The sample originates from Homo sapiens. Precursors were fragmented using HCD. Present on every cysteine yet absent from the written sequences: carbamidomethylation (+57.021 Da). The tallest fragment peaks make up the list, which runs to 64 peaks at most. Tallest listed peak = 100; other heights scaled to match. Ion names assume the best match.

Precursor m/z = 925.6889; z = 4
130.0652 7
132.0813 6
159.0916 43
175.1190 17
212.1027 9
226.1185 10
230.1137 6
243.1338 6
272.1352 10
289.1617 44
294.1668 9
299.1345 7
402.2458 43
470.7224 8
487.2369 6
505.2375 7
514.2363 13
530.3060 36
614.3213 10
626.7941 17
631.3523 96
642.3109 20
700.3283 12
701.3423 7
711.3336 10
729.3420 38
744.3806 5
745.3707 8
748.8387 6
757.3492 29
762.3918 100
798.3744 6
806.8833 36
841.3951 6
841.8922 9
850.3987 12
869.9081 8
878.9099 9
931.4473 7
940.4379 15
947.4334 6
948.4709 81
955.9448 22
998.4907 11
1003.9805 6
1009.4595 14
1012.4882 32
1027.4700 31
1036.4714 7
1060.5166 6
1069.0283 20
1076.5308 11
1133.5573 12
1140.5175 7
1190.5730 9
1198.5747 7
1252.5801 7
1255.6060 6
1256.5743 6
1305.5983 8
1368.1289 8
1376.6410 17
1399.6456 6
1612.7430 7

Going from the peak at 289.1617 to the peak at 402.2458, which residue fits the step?
The interval measures 113.0841 and matches leucine or isoleucine (L/I), residue mass 113.0841.

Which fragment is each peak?
159.0916 is Imm-W, 175.1190 is y1+, 212.1027 is int PN, 226.1185 is int PQ, 230.1137 is int TQ, 243.1338 is int LE, 272.1352 is y2-NH3+, 289.1617 is y2+, 294.1668 is b2+, 299.1345 is int SPN, 402.2458 is y3+, 470.7224 is b8++, 505.2375 is b13+++, 514.2363 is b9++, 530.3060 is y4+, 614.3213 is y5-NH3+, 626.7941 is b11++, 631.3523 is y5+, 642.3109 is b5+, 700.3283 is b12++, 701.3423 is a6+, 711.3336 is b6-H2O+, 729.3420 is b6+, 744.3806 is y6-H2O+, 745.3707 is y6-NH3+, 748.8387 is b13-NH3++, 757.3492 is b13++, 762.3918 is y6+, 798.3744 is b14-NH3++, 806.8833 is b14++, 841.3951 is b15-H2O++, 841.8922 is b15-NH3++, 850.3987 is b15++, 869.9081 is b16-H2O++, 878.9099 is b16++, 931.4473 is y7-NH3+, 940.4379 is b8+, 947.4334 is b18-NH3++, 948.4709 is y7+, 955.9448 is b18++, 1003.9805 is b19-NH3++, 1009.4595 is b9-H2O+, 1012.4882 is b19++, 1027.4700 is b9+, 1060.5166 is b20-NH3++, 1069.0283 is b20++, 1076.5308 is y8+, 1133.5573 is b21++, 1190.5730 is y9+, 1252.5801 is b11+, 1305.5983 is y10+, 1368.1289 is b25-NH3++, 1376.6410 is b25++, 1399.6456 is b12+

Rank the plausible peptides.
RHNSFSPNSPQFNVSGPGLLEEDNQWMTQINR
Estimated confidence: 99%